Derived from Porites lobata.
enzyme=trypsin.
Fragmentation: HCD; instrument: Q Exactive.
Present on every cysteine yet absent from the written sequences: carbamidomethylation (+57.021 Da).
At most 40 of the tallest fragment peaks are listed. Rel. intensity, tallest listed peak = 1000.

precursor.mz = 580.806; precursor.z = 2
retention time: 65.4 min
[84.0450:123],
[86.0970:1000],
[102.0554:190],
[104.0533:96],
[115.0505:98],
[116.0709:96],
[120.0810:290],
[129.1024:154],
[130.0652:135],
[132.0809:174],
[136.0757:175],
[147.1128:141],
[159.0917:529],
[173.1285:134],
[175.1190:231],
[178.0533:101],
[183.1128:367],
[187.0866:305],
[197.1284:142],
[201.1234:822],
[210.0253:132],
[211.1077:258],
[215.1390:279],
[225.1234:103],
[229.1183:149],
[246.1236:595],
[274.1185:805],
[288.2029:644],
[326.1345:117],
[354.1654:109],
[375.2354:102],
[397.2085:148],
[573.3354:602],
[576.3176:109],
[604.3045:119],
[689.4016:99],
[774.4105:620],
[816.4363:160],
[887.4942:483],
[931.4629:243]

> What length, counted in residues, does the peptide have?
Its length is 10 residues.

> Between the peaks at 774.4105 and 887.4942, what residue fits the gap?
A difference of 113.0837 is observed; it matches leucine or isoleucine (L/I), residue mass 113.0841.

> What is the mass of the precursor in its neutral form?
1159.597 Da, the result of (m/z minus 1.00728) times 2.

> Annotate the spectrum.
86.0970 Imm-L/I | 201.1234 int. IS | 274.1185 b2+ | 774.4105 y7+ | 246.1236 a2+ | 159.0917 Imm-W | 887.4942 y8+ | 183.1128 int. IS-H2O | 175.1190 y1+ | 229.1183 int. DI | 173.1285 int. IS-CO | 604.3045 y5+ | 375.2354 y3+

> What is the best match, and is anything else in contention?
- SWLGLNDISR - almost certain, 99%

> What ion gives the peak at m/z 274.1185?
m/z 274.1185: b2+, the first 2 residues (SW), charge 1+.

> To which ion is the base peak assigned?
What appears at m/z 86.0970 is Imm-L/I, namely the immonium ion of leucine or isoleucine.

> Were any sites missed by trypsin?
Missed sites: 0.

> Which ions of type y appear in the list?
y1, y3, y5, y7 and y8.